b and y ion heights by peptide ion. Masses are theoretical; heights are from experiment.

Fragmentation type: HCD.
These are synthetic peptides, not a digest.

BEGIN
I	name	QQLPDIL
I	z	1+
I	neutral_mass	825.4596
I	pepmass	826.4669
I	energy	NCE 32
m/z | I | assignment
257.124 | 100 | b2
457.266 | 100 | y4
370.208 | 81 | b3
570.350 | 34 | y5
245.186 | 17 | y2
582.288 | 11 | b5
695.372 | 11 | b6
360.213 | 3 | y3
END

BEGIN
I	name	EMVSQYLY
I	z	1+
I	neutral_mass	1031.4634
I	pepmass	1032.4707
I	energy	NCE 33
m/z | I | assignment
261.090 | 100 | b2
360.159 | 47 | b3
738.313 | 29 | b6
575.249 | 21 | b5
447.191 | 12 | b4
295.165 | 11 | y2
182.081 | 6 | y1
458.229 | 5 | y3
851.397 | 2 | b7
END

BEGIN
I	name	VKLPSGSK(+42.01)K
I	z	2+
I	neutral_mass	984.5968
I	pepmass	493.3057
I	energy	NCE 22
m/z | I | assignment
645.357 | 100 | y6
758.441 | 57 | y7
228.171 | 51 | b2
341.255 | 35 | b3
443.771 | 11 | y8(2+)
379.724 | 6 | y7(2+)
147.113 | 4 | y1
317.218 | 3 | y2
323.182 | 2 | y6(2+)
548.304 | 2 | y5
461.272 | 1 | y4
END

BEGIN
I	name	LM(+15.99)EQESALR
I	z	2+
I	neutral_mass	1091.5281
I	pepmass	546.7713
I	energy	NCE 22
m/z | I | assignment
832.416 | 100 | y7
261.127 | 52 | b2
490.229 | 43 | y8(2+)
575.315 | 22 | y5
703.373 | 21 | y6
446.272 | 16 | y4
390.169 | 15 | b3
518.228 | 10 | b4
175.119 | 8 | y1
647.271 | 7 | b5
288.203 | 6 | y2
359.240 | 6 | y3
979.451 | 5 | y8
416.712 | 2 | y7(2+)
734.303 | 2 | b6
805.340 | 2 | b7
918.424 | 2 | b8
END